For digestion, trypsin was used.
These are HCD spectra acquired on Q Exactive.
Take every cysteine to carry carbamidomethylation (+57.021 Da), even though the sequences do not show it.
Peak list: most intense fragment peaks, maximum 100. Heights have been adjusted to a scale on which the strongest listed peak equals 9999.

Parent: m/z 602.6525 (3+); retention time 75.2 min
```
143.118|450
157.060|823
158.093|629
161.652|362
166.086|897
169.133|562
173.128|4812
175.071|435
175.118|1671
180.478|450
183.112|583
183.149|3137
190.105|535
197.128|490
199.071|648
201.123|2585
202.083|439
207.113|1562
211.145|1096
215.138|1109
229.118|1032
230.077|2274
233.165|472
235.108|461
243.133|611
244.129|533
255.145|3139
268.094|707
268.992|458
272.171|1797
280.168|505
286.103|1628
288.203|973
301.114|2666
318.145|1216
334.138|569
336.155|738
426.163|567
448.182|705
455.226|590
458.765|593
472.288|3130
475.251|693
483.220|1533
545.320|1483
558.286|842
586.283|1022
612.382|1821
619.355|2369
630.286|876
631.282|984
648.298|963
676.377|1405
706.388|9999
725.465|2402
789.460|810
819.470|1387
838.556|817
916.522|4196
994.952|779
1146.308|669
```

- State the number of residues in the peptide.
  A total of 16 residues.

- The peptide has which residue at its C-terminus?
  The residue is arginine (R).

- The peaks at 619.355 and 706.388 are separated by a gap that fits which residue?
  It works out to 87.033, which fits serine (S) (residue mass 87.032).

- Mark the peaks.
  - 158.093: y1-NH3
- 169.133: internal VP-CO
- 173.128: a2
- 175.118: y1
- 183.112: b2-H2O
- 183.149: internal PI-CO
- 197.128: internal VP
- 201.123: b2
- 202.083: internal ND-CO
- 207.113: internal SF-CO
- 211.145: internal PI
- 215.138: internal IE-CO
- 230.077: internal ND
- 235.108: internal SF
- 243.133: internal IE
- 255.145: y2-NH3
- 272.171: y2
- 301.114: internal NDA
- 318.145: internal SFT-H2O
- 334.138: internal DAF
- 336.155: internal SFT
- 448.182: internal NDAF
- 458.765: y8++
- 472.288: y4
- 483.220: b5-H2O
- 619.355: y5
- 630.286: b6-H2O
- 648.298: b6
- 706.388: y6
- 819.470: y7
- 916.522: y8

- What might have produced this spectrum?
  {"TVNDAFIEPISFTVPR": "99%"}